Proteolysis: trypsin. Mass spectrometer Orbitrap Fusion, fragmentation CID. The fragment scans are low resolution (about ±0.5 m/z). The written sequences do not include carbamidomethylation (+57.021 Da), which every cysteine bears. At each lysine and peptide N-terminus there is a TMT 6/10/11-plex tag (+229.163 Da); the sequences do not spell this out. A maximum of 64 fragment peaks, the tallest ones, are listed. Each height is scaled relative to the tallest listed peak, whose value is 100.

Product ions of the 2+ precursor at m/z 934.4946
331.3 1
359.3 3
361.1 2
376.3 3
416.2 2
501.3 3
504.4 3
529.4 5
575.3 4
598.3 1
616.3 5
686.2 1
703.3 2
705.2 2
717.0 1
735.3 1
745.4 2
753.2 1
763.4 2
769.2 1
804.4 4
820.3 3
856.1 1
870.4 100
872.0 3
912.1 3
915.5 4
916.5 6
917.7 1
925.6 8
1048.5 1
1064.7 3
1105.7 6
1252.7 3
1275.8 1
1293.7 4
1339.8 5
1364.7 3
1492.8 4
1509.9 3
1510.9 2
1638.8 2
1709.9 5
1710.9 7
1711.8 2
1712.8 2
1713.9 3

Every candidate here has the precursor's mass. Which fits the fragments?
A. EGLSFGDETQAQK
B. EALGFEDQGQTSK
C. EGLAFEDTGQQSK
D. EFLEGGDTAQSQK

A, i.e. EGLSFGDETQAQK.

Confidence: firm
Annotated peaks:
y1+ 376.3
y2+ 504.4
y3+ 575.3
y5+ 804.4
y8+ 1105.7
y9+ 1252.7
y10+ 1339.8
y12+ 1509.9
b3+ 529.4
b4+ 616.3
b5+ 763.4
b8+ 1064.7
b10+ 1293.7
b11+ 1364.7
y6-H2O+ 915.5
y6-NH3+ 916.5
a3+ 501.3
precursor-H2O++ 925.6
y12+ 13C 1510.9